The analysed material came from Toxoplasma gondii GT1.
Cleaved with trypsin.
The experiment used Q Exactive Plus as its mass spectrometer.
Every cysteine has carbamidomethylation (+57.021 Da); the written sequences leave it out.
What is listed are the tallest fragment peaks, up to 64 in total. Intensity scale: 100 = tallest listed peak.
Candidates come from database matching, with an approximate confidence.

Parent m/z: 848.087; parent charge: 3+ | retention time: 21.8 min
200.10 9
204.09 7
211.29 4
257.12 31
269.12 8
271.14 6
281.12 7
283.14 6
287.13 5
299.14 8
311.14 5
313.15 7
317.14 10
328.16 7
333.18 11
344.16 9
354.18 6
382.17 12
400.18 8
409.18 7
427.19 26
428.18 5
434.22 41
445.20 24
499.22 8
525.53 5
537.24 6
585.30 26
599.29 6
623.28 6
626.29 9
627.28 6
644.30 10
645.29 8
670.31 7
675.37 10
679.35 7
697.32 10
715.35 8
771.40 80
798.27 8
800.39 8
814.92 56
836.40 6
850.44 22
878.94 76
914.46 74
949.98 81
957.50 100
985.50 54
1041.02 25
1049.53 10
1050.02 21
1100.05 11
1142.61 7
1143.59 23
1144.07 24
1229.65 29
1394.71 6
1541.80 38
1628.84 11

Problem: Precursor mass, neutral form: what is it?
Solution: (m/z − 1.00728) × 3 = 2541.239 Da.

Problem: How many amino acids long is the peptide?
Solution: The peptide has 29 residues.

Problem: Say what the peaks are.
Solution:
  333.18 y3 +GEK
  434.22 y4 +T
  675.37 y7 +AAV
  957.50 y10 +PGQ
  1142.61 y12 +GK
  1229.65 y13 +S
  679.35 y15++ +GA
  1541.80 y17 +PS
  771.40 y17++
  1628.84 y18 +S
  814.92 y18++
  850.44 y19++ +A
  878.94 y20++ +G
  914.46 y21++ +A
  949.98 y22++ +A
  985.50 y23++ +A
  1049.53 y24++ +Q
  1100.05 y25++ +T
  257.12 b3 +GAQ
  344.16 b4 +S
  445.20 b5 +T
  644.30 b7 +QA
  715.35 b8 +A
  1041.02 y24-NH3++
  427.19 b5-H2O
  428.18 b5-NH3
  626.29 b7-H2O
  627.28 b7-NH3
  697.32 b8-H2O
  200.10 internal AQ
  269.12 internal AQS-H2O
  271.14 internal QAA
  283.14 internal PGQ
  287.13 internal AQS
  299.14 internal QST-H2O
  313.15 internal GASP
  317.14 internal QST
  328.16 internal GQAA
  354.18 internal PGQA
  1050.02 y24++ M+1

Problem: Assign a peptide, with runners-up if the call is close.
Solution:
1. GAQSTQAAAGASPSGASGKPGQAAVTGEK [firm]

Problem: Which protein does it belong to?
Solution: Uncharacterized protein (TGGT1_244460, S7VMY1), residues 137 to 165.

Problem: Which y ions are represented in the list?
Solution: y3, y4, y7, y10, y12, y13, y15, y17, y18, y19, y20, y21, y22, y23, y24 and y25.

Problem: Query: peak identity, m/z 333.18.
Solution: Assignment for m/z 333.18: y3, i.e. the last 3 residues (GEK), charge 1+.